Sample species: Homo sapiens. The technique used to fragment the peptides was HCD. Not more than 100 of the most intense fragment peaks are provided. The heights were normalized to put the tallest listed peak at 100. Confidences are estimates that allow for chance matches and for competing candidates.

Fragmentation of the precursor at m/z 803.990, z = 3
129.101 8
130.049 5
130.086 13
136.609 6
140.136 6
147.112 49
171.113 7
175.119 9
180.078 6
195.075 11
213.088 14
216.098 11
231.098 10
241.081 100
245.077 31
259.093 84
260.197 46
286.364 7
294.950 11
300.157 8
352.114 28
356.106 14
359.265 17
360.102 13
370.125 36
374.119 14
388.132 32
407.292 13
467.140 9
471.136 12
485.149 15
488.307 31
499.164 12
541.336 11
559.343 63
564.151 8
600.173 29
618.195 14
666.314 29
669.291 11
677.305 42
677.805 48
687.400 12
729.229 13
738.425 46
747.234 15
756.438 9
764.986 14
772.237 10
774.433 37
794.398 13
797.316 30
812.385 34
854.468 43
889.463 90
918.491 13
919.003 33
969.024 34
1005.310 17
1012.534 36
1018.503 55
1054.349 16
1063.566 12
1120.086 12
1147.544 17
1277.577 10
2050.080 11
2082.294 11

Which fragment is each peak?
147.11  y1
260.20  y2
359.27  y3
488.31  y4
559.34  y5
687.40  y6
774.43  y7
889.46  y8
1018.50  y9
1147.54  y10
259.09  b2
388.13  b3
618.20  b5
747.23  b6
1005.31  b8
129.10  y1-H2O
130.09  y1-NH3
541.34  y5-H2O
241.08  b2-H2O
370.13  b3-H2O
485.15  b4-H2O
600.17  b5-H2O
729.23  b6-H2O
231.10  a2
216.10  int. SQ
245.08  int. ED
300.16  int. AEV
356.11  int. EED-H2O
360.10  int. EDD
374.12  int. EED

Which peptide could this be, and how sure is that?
#1 EEEDDEEEEEEEDSQAEVLK | strong, 90%

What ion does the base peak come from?
The peak at m/z 241.081 comes from b2-H2O, that is, the first 2 residues (EE), charge 1+ after loss of water.